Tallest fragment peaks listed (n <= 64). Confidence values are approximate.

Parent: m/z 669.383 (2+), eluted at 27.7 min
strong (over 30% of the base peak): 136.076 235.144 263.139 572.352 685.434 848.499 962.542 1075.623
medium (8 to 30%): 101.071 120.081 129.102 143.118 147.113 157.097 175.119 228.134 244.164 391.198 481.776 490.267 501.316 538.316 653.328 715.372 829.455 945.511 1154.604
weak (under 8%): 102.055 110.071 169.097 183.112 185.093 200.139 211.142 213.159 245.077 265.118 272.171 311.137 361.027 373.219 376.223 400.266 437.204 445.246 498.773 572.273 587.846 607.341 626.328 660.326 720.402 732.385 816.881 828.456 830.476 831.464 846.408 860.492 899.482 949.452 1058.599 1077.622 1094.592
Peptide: YVLNYLATRPK (confidence 99%)
PTMs: none
Chemical formula: C63H100N16O16
Cleavages seen: 10 of 10
Protein: Exportin-7 (XPO7, Q9UIA9)
Order not shown by the fragments: none
Assigned peaks: 235.14 = a2 | 263.14 = b2 | 136.08 = immonium Y | 1075.62 = y9 | 685.43 = y6 | 962.54 = y8 | 572.35 = y5 | 848.50 = y7 | 538.32 = y9++ | 129.10 = y1-H2O | 228.13 = LN internal | 244.16 = y2 | 501.32 = y4 | 391.20 = LNY internal | 147.11 = y1 | 653.33 = b5 | 945.51 = y8-NH3 | 490.27 = b4 | 481.78 = y8++ | 213.16 = VL internal | 587.85 = y10++ | 400.27 = y3 | 200.14 = LN-CO internal | 376.22 = b3 | 1094.59 = b9 | 1058.60 = y9-NH3 | 831.46 = y7-NH3

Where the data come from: Taxonomy: Homo sapiens. Experimental condition: run type: fraction series; strain: Hep3B; material: cells; health: hepatocellular carcinoma; method: Q Exactive, data-dependent LC-MS/MS; fraction: fraction 19. The experiment used HCD for fragmentation.